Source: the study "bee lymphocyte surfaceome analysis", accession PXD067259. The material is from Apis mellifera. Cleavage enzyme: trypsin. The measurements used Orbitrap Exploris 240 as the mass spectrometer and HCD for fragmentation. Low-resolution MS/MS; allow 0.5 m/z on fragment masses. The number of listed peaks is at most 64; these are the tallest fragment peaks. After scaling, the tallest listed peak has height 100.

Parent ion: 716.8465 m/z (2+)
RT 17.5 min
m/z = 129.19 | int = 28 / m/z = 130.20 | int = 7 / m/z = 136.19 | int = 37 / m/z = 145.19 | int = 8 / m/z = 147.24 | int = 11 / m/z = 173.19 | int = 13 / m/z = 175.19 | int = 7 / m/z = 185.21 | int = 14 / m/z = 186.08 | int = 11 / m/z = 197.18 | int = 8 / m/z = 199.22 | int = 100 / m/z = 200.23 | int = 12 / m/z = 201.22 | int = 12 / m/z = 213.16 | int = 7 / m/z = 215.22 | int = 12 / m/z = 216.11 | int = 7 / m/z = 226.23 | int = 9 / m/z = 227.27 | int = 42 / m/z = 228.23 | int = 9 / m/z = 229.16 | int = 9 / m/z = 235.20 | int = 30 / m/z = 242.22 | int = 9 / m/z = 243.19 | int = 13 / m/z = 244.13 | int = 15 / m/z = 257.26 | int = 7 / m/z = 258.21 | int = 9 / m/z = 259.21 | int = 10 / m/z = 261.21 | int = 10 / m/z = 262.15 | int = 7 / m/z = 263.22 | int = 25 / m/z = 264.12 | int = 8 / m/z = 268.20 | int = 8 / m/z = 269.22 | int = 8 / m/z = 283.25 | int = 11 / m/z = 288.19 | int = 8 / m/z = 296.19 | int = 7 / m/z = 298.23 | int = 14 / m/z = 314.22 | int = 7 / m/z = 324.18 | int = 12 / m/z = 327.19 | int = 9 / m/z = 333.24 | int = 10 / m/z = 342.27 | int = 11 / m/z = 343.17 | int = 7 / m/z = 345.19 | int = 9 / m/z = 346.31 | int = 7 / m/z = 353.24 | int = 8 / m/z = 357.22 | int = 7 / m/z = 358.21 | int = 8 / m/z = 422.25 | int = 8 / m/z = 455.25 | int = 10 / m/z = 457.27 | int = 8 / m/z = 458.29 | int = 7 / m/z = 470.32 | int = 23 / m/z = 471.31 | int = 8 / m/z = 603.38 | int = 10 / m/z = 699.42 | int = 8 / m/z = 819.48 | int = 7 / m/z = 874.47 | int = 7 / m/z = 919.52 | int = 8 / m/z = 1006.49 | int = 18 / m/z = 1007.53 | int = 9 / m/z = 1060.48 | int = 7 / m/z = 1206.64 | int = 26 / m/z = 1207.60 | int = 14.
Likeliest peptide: IIAESGNYDHWK (confidence 0.99)
Monoisotopic mass: 1431.6783 Da | Precursor error: +0.1 ppm | Cleavages seen: 7 of 11 | Protein match: Uncharacterized protein LOC100576765 (LOC100576765, A0A7M7L384) | Residues: 71-82 | Neutral mass: 1431.678 Da | Termini: one end was not made by the enzyme | Stretches of unproven order: G6-D9
Matched peaks:
m/z = 129.19 | int = 28 | label = y1-H2O / m/z = 130.20 | int = 7 | label = unknown / m/z = 136.19 | int = 37 | label = immonium Y / m/z = 145.19 | int = 8 | label = unknown / m/z = 147.24 | int = 11 | label = y1 / m/z = 173.19 | int = 13 | label = unknown / m/z = 175.19 | int = 7 | label = unknown / m/z = 185.21 | int = 14 | label = unknown / m/z = 186.08 | int = 11 | label = unknown / m/z = 197.18 | int = 8 | label = unknown / m/z = 199.22 | int = 100 | label = a2 / m/z = 200.23 | int = 12 | label = unknown / m/z = 201.22 | int = 12 | label = unknown / m/z = 213.16 | int = 7 | label = unknown / m/z = 215.22 | int = 12 | label = unknown / m/z = 216.11 | int = 7 | label = unknown / m/z = 226.23 | int = 9 | label = unknown / m/z = 227.27 | int = 42 | label = b2 / m/z = 228.23 | int = 9 | label = unknown / m/z = 229.16 | int = 9 | label = unknown / m/z = 235.20 | int = 30 | label = unknown / m/z = 242.22 | int = 9 | label = unknown / m/z = 243.19 | int = 13 | label = unknown / m/z = 244.13 | int = 15 | label = unknown / m/z = 257.26 | int = 7 | label = unknown / m/z = 258.21 | int = 9 | label = unknown / m/z = 259.21 | int = 10 | label = unknown / m/z = 261.21 | int = 10 | label = unknown / m/z = 262.15 | int = 7 | label = unknown / m/z = 263.22 | int = 25 | label = unknown / m/z = 264.12 | int = 8 | label = unknown / m/z = 268.20 | int = 8 | label = unknown / m/z = 269.22 | int = 8 | label = unknown / m/z = 283.25 | int = 11 | label = unknown / m/z = 288.19 | int = 8 | label = unknown / m/z = 296.19 | int = 7 | label = unknown / m/z = 298.23 | int = 14 | label = b3 / m/z = 314.22 | int = 7 | label = unknown / m/z = 324.18 | int = 12 | label = unknown / m/z = 327.19 | int = 9 | label = unknown / m/z = 333.24 | int = 10 | label = y2 / m/z = 342.27 | int = 11 | label = unknown / m/z = 343.17 | int = 7 | label = unknown / m/z = 345.19 | int = 9 | label = unknown / m/z = 346.31 | int = 7 | label = unknown / m/z = 353.24 | int = 8 | label = unknown / m/z = 357.22 | int = 7 | label = unknown / m/z = 358.21 | int = 8 | label = unknown / m/z = 422.25 | int = 8 | label = unknown / m/z = 455.25 | int = 10 | label = unknown / m/z = 457.27 | int = 8 | label = unknown / m/z = 458.29 | int = 7 | label = unknown / m/z = 470.32 | int = 23 | label = y3 / m/z = 471.31 | int = 8 | label = y3 13C / m/z = 603.38 | int = 10 | label = unknown / m/z = 699.42 | int = 8 | label = unknown / m/z = 819.48 | int = 7 | label = unknown / m/z = 874.47 | int = 7 | label = unknown / m/z = 919.52 | int = 8 | label = y7 / m/z = 1006.49 | int = 18 | label = y8 / m/z = 1007.53 | int = 9 | label = y8 13C / m/z = 1060.48 | int = 7 | label = unknown / m/z = 1206.64 | int = 26 | label = y10 / m/z = 1207.60 | int = 14 | label = y10 13C.